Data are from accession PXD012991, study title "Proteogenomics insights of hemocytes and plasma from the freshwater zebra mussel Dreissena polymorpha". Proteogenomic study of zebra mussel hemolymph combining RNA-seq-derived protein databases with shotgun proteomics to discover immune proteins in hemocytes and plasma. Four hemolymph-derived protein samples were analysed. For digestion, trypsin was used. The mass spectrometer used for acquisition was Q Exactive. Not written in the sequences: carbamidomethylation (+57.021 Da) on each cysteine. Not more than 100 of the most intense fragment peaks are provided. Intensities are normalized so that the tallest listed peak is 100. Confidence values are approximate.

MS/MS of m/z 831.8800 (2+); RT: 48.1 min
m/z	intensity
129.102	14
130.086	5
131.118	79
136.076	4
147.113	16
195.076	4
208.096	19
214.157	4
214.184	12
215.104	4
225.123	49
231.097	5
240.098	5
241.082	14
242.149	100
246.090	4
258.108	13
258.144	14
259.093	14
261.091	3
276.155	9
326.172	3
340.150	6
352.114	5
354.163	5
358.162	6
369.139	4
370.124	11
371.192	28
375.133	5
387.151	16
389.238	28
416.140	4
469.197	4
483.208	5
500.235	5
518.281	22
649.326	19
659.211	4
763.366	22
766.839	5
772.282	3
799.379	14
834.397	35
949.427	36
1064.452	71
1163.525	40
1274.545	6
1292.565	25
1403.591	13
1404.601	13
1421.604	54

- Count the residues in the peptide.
  It has 14 residues.

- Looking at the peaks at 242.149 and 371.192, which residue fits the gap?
  Peak-to-peak difference 129.043; matches glutamate (E), residue mass 129.043.

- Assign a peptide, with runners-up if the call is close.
  LQEEVDDANMELEK, 0.99

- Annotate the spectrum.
  242.149 is b2, 1064.452 is y9, 1421.604 is y12, 225.123 is b2-17, 1163.525 is y10, 949.427 is y8, 834.397 is y7, 389.238 is y3, 371.192 is b3, 1292.565 is y11, 518.281 is y4, 763.366 is y6, 649.326 is y5, 147.113 is y1, 387.151 is QEE internal, 241.082 is EE-18 internal, 259.093 is EE internal, 258.144 is y2-18, 129.102 is y1-18, 1404.601 is y12-18 M+1, 258.108 is QE internal, 1403.591 is y12-18, 276.155 is y2, 358.162 is EEV internal, 340.150 is EEV-18 internal, 354.163 is b3-17, 500.235 is b4, 130.086 is y1-17, 375.133 is NME internal, 483.208 is b4-17, 240.098 is QE-18 internal, 231.097 is EE-28 internal, 214.157 is a2, 246.090 is NM internal, 215.104 is VD internal, 416.140 is DDAN internal, 369.139 is QEE-18 internal, 261.091 is ME internal

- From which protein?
  Myosin motor domain-containing protein (DPMN_026642, A0A9D4RDQ0), residues 1318 to 1331.